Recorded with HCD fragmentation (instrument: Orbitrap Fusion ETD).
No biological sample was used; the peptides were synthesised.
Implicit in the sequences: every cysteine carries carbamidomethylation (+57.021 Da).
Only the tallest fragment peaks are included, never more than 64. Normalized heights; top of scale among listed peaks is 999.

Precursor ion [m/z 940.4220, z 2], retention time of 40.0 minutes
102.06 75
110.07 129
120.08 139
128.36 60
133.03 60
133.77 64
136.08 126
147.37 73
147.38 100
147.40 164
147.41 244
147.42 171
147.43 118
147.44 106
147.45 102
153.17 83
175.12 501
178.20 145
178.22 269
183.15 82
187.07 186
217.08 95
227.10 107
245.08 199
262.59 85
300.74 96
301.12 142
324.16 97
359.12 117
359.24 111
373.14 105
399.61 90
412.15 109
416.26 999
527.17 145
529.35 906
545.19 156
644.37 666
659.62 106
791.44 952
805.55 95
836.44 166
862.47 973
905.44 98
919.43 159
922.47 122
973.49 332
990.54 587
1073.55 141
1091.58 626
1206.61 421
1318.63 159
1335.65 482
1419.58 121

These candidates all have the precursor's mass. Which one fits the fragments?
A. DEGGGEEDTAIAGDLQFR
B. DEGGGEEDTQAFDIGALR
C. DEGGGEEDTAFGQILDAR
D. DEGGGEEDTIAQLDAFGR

B, which is DEGGGEEDTQAFDIGALR.

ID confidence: 99%
Peak identities:
416.26 y4
862.47 y8
791.44 y7
529.35 y5
644.37 y6
1091.58 y10
990.54 y9
175.12 y1
1335.65 y12
1206.61 y11
245.08 b2
187.07 int. EG
1318.63 y12-NH3
545.19 b6
527.17 b6-H2O
301.12 int. EGGG
120.08 F immonium
359.12 b4
359.24 y3
373.14 int. GGEE
217.08 a2
102.06 E immonium